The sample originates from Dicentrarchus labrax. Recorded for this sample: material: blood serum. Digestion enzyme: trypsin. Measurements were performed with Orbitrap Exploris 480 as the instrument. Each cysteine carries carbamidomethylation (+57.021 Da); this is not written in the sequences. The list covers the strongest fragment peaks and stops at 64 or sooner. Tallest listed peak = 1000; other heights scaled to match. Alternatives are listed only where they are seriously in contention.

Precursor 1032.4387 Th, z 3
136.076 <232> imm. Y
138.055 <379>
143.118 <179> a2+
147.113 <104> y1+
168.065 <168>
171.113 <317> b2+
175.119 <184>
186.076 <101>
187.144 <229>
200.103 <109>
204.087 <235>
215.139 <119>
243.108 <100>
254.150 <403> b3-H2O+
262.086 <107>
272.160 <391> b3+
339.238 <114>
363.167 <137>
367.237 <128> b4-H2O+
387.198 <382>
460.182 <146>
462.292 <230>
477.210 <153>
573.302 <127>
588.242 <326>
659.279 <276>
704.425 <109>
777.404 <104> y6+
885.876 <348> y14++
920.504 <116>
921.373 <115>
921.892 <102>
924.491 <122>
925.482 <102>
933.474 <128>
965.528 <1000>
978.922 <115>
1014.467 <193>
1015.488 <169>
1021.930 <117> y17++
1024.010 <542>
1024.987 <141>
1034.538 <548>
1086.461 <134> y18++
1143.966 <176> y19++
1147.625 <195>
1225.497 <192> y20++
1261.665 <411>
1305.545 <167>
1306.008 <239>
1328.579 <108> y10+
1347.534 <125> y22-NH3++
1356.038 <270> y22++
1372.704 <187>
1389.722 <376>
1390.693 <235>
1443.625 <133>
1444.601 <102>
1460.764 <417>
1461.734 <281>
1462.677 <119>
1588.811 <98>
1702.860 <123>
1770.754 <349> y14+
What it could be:
1. VATITCYDESNAPTEDECDFTCVNRK, 90%
Calculated mass: 3094.2954 Da
Mass error: -0.4 ppm
Matched intensity: 26%
Backbone bonds with an ion: 11 of 25
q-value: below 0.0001
Source protein: trypsin (cfi, A0A8C4H1E1)
Location: 250-275
Protein's organism: Dicentrarchus labrax
Precursor neutral mass: 3094.294 Da
Order not fixed by the main ion series: V1-A2, T5-C6, S10-A12, P13-D16, E17-F20, T21-R25
Apparently also in the isolation window: QAYNQAQNINTDEITTLK, charge 2, m/z 1033.01; its peaks: b2+ 200.103, b3+ 363.167, y4+ 462.292, b4+ 477.210, y9+ 1034.538, y10+ 1147.625, y11+ 1261.665, y12+ 1389.722, y13+ 1460.764, y14+ 1588.811, y15+ 1702.860